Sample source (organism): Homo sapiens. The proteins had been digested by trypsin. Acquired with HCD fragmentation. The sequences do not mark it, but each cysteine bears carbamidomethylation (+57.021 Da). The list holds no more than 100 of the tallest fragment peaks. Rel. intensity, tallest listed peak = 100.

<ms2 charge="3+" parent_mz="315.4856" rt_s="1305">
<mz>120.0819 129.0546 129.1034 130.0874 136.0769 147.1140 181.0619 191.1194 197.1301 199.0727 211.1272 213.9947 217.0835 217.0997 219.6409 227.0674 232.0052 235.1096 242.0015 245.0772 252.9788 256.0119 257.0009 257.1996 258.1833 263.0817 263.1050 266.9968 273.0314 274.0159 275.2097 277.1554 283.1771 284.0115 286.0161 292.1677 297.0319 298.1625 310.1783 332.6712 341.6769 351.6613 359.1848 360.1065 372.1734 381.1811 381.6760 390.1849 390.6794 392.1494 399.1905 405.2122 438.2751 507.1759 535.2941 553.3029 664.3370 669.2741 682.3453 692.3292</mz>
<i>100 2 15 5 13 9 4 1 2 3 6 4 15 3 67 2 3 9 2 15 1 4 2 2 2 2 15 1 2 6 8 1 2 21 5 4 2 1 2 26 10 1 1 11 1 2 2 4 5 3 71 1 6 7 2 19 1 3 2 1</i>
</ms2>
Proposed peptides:
1. FDEDYKK (confident)
Formula: C43H61N9O15
Backbone bonds with an ion: 6 of 6
Protein match: Sulfotransferase 1C4 (SULT1C4, O75897)
Species: Homo sapiens
Precursor neutral mass: 943.435 Da
Order not shown by the fragments: none
Annotated peaks: 120.0819 is Imm-F | 129.1034 is y(1)-18 | 130.0874 is y(1)-17 | 136.0769 is Imm-Y | 147.1140 is y(1) | 211.1272 is y(3)-17^2 | 217.0835 is internal DE-28 | 219.6409 is y(3)^2 | 227.0674 is internal DE-18 | 235.1096 is a(2) | 245.0772 is internal DE | 257.1996 is y(2)-18 | 258.1833 is y(2)-17 | 263.1050 is b(2) | 275.2097 is y(2) | 277.1554 is y(4)^2 | 292.1677 is internal YK | 332.6712 is y(5)-18^2 | 341.6769 is y(5)^2 | 360.1065 is internal DED | 390.1849 is y(6)-18^2 | 390.6794 is y(6)-17^2 | 392.1494 is b(3) | 399.1905 is y(6)^2 | 438.2751 is y(3) | 507.1759 is b(4) | 535.2941 is y(4)-18 | 553.3029 is y(4) | 664.3370 is y(5)-18 | 682.3453 is y(5)